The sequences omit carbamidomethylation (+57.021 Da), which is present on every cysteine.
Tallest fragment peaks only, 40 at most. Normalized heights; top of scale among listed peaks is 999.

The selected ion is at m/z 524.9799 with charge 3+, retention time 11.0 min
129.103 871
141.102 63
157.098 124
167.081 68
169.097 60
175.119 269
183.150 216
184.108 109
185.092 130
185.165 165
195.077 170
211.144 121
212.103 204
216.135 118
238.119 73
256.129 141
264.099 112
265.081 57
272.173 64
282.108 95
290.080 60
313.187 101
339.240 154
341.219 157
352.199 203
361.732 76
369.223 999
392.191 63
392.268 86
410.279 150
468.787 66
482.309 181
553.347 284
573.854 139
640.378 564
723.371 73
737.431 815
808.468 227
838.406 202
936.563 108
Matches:
1. NPSKPIKAPSALPPR (confidence 0.99)
Theoretical neutral mass: 1571.9148 Da | Precursor mass error: +2.0 ppm | Intensity explained: 76% | From protein: OTU domain-containing protein 4 (OTUD4, Q01804) | Residues: 366-380 | Protein's organism: Homo sapiens | Observed mass: 1571.918 Da | Residues the ladder does not order: N1-P2, S3-K4, P5-I6
Explained peaks:
141.102: int AP-CO
157.098: int PS-CO
167.081: int PS-H2O
169.097: int AP
175.119: y1
183.150: int PI-CO
184.108: a2
185.092: int PS
195.077: b2-NH3
211.144: int PI
212.103: b2
216.135: int SK
238.119: int APS-H2O
256.129: int APS
272.173: y2
282.108: b3-NH3
313.187: int PSK
339.240: int KPI
352.199: y3-NH3
369.223: y3
410.279: int PIKA
468.787: y9++
482.309: y4
553.347: y5
573.854: y11++
640.378: y6
737.431: y7
808.468: y8
936.563: y9

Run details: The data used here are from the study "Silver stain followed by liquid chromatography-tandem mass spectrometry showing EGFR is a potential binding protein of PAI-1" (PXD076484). The sample under study is from Homo sapiens. Sample details: strain: Panc-1; material: pancreatic ductal adenocarcinoma cells; treatment: pull-down with bait Flag-PAI-1; extract: anti-Flag immunoprecipitate. Cleaved with trypsin. Recorded with HCD fragmentation (instrument: Q Exactive Plus).